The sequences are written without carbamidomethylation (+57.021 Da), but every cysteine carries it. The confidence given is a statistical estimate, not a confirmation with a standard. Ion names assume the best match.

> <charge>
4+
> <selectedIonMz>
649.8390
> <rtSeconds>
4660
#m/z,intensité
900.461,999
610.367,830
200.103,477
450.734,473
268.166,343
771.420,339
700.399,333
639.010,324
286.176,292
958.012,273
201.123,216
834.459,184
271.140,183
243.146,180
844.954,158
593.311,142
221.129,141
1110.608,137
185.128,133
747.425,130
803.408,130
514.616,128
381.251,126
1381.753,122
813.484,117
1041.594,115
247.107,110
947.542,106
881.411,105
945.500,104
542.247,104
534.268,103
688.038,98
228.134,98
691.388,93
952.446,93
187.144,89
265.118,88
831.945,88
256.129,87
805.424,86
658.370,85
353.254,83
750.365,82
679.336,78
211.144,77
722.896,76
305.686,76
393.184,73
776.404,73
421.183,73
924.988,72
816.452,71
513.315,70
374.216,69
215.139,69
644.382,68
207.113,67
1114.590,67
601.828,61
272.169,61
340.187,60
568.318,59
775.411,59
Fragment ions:
272.169,y2 +PR
513.315,y5 +AGL
610.367,y6 +P
305.686,y6++
747.425,y7 +H
374.216,y7++
834.459,y8 +S
947.542,y9 +L
1110.608,y10 +Y
1381.753,y13 +SAI
691.388,y13++
816.452,y15++ +HL
568.318,y16+++ +A
958.012,y18++ +PD
639.010,y18+++
688.038,y19+++ +F
200.103,b3 +AAG
271.140,b4 +A
243.146,a4
268.166,int GLP
421.183,int PDAH
534.268,int PDAHL
Peptide: AAGAYTFPDAHLSAIYLSHPAGLPR
Confidence in the match: almost certain, 99%
PTMs: none | Theoretical neutral mass: 2595.3234 Da | Precursor mass error: +1.3 ppm | Protein match: 2-oxoadipate dioxygenase/decarboxylase (MXAN_0331, Q1DFG8) | Protein positions: 66-90 | Order not shown by the fragments: A1-G3, Y5-T6, P8-D9, H11-L12, S13-I15, A21-L23, P24-R25

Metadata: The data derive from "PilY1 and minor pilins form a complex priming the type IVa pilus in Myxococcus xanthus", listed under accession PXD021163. Taxon: Myxococcus xanthus DK 1622. Conditions of this sample: strain: DK1622 derivative. The peptides come from proteins digested with trypsin. Run on Q Exactive.